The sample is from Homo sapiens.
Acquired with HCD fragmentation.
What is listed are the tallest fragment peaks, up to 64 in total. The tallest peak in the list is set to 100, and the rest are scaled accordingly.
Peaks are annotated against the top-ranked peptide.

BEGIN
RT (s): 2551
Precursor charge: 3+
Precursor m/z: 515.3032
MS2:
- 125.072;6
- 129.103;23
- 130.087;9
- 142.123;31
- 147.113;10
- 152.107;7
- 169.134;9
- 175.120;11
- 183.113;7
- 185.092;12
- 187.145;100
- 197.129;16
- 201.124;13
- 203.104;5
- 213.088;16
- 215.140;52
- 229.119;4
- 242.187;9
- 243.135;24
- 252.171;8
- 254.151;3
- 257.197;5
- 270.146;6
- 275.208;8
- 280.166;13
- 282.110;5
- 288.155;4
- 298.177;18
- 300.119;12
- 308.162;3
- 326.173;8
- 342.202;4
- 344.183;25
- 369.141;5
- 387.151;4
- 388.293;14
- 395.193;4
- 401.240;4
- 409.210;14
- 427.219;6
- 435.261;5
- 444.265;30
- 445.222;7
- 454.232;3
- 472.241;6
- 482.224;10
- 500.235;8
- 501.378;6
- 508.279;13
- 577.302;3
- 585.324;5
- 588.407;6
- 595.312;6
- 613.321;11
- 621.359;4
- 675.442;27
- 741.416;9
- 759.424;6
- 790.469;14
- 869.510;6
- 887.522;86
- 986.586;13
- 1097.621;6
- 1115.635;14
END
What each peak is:
147.113: y_1+
275.208: y_2+
388.293: y_3+
501.378: y_4+
588.407: y_5+
675.442: y_6+
790.469: y_7+
887.522: y_8+
444.265: y_8++
986.586: y_9+
1115.635: y_10+
215.140: b_2+
129.103: y_1-H2O+
130.087: y_1-NH3+
257.197: y_2-H2O+
869.510: y_8-H2O+
435.261: y_8-H2O++
1097.621: y_10-H2O+
197.129: b_2-H2O+
298.177: b_3-H2O+
187.145: a_2+
183.113: internal SI-H2O
185.092: internal PD-CO
201.124: internal SI
203.104: internal TT
213.088: internal PD
229.119: internal EV
242.187: internal LK
243.135: internal IE
270.146: internal SSI-H2O
282.110: internal PDS-H2O
288.155: internal SSI
300.119: internal PDS
308.162: internal EVP-H2O
326.173: internal EVP
342.202: internal IEV
344.183: internal TIE
387.151: internal PDSS
401.240: internal SSIL
500.235: internal PDSSI
613.321: internal PDSSIL
Likeliest peptide: ITTIEVPDSSILKK (prob. 99%)
Modified residues: none
Elemental formula: C69H122N16O23
Calculated monoisotopic mass: 1542.8869 Da
Precursor error: +0.6 ppm
Share of listed intensity explained: 78%
Bond coverage: 11 of 13
From protein: DENN domain-containing protein 10 (DENND10, Q8TCE6)
Organism: Homo sapiens
Neutral mass: 1542.888 Da
Residues whose order the peaks leave open: I1-T2, T3-I4